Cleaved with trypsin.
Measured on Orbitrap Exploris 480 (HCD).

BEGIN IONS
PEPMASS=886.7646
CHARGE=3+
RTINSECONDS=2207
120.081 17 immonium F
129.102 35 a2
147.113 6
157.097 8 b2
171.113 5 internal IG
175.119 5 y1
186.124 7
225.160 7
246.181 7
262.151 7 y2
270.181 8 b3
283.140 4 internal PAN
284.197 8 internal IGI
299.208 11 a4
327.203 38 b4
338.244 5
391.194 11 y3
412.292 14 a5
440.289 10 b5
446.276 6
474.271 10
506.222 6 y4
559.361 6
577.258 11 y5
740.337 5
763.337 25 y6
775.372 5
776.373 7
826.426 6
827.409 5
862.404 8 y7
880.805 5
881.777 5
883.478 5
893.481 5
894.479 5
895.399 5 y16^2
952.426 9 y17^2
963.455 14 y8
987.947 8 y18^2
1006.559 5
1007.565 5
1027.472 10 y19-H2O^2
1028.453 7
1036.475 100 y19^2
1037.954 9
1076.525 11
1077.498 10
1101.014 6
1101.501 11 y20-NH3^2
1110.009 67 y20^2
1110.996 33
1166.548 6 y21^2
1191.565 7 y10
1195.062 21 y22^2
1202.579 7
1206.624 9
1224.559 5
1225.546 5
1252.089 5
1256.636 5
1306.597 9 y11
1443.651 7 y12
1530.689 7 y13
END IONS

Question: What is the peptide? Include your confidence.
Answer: GVIGIFPANSTASHDDITVWADESR
Posterior probability: 0.99
Not ruled out: none close

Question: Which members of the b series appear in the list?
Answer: b2, b3, b4 and b5.